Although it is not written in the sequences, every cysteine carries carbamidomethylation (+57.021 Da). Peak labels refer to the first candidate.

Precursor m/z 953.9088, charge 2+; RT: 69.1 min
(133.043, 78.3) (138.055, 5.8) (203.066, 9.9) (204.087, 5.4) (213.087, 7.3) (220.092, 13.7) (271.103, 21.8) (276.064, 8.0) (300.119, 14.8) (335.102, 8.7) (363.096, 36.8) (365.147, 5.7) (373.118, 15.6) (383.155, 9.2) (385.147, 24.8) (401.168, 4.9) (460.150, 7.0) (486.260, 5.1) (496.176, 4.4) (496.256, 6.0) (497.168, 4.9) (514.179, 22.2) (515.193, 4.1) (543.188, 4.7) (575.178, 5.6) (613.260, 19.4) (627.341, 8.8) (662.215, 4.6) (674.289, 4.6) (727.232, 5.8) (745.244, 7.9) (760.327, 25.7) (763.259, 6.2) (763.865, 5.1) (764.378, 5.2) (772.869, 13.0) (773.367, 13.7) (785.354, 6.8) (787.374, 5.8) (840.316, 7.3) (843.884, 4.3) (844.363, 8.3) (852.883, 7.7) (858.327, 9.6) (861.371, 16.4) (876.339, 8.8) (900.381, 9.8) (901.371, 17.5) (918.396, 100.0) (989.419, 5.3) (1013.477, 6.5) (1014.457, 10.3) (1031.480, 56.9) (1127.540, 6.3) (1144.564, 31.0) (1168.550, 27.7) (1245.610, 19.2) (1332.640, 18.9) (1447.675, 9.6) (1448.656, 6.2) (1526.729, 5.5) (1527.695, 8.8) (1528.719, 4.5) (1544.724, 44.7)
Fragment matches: 133.043 is imm. C(cam); 203.066 is b(2); 213.087 is PD internal; 271.103 is y(2); 276.064 is DC internal; 300.119 is PDS internal; 335.102 is a(3); 363.096 is b(3); 373.118 is DCP internal; 385.147 is y(3); 401.168 is PDST internal; 460.150 is b(4); 496.176 is y(4)-H2O; 497.168 is y(4)-NH3; 575.178 is b(5); 613.260 is y(5); 662.215 is b(6); 745.244 is b(7)-H2O; 760.327 is y(6); 763.259 is b(7); 763.865 is y(14)-H2O++; 772.869 is y(14)++; 773.367 is y(14)++ iso1; 843.884 is y(15)-H2O++; 852.883 is y(15)++; 858.327 is b(8)-H2O; 861.371 is y(7); 876.339 is b(8); 900.381 is y(8)-H2O; 901.371 is y(8)-NH3; 918.396 is y(8); 989.419 is b(9); 1013.477 is y(9)-H2O; 1014.457 is y(9)-NH3; 1031.480 is y(9); 1127.540 is y(10)-NH3; 1144.564 is y(10); 1245.610 is y(11); 1332.640 is y(12); 1447.675 is y(13); 1526.729 is y(14)-H2O; 1527.695 is y(14)-NH3; 1544.724 is y(14)
ID: SDCPDSTLLGTFVENHD
Confidence: 99%
Close rivals: none
Mods: only the fixed ones
Share of listed intensity explained: 81%
Termini: one end was not made by the enzyme
Order not shown by the fragments: S1-D2, V13-E14, H16-D17

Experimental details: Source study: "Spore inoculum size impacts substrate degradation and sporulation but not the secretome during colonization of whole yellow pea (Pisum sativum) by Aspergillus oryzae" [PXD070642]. Organisms in this study: Lathyrus oleraceus and Aspergillus oryzae RIB40. Sample details: material: aqueous extract of colonized pea; time: 7 days; medium: whole yellow pea (solid-state fermentation). The protease here was trypsin. Source instrument: Orbitrap Exploris 480.